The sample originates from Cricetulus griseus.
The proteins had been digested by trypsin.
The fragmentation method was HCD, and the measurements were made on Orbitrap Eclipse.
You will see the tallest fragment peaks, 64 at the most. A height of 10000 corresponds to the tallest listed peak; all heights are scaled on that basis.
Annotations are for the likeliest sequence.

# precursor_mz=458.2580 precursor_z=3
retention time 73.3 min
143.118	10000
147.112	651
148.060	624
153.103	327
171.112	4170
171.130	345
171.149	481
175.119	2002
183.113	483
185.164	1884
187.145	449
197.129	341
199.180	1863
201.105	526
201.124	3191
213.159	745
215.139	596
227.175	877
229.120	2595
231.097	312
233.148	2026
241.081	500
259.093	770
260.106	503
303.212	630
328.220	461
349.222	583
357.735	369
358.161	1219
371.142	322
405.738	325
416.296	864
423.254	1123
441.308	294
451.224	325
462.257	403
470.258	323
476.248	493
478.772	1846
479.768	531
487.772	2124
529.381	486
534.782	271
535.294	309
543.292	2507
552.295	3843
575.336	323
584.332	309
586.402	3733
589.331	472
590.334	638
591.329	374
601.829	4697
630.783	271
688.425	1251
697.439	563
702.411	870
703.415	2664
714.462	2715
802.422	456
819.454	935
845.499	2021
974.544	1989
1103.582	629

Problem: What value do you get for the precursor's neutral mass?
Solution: From (m/z − 1.00728) × 3 we get 1371.752 Da.

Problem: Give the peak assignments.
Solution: y1 175.119, y2 303.212, y3 416.296, y4 529.381, y5 586.402, y6 714.462, y6++ 357.735, y7 845.499, y7++ 423.254, y8 974.544, y8++ 487.772, y9 1103.582, y9++ 552.295, y10++ 601.829, b2 171.112, y6-NH3 697.439, y6-NH3++ 349.222, y8-H2O++ 478.772, y9-H2O++ 543.292, b2-H2O 153.103, a2 143.118, int(LL-CO) 199.180, int(VE-CO) 201.124, int(LL) 227.175, int(VE) 229.120, int(EE-CO) 231.097, int(EE-H2O) 241.081, int(EE) 259.093, int(MQ) 260.106, int(VEE) 358.161

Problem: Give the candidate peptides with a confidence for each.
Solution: AVVEEMQGLLKR, near certain, 99%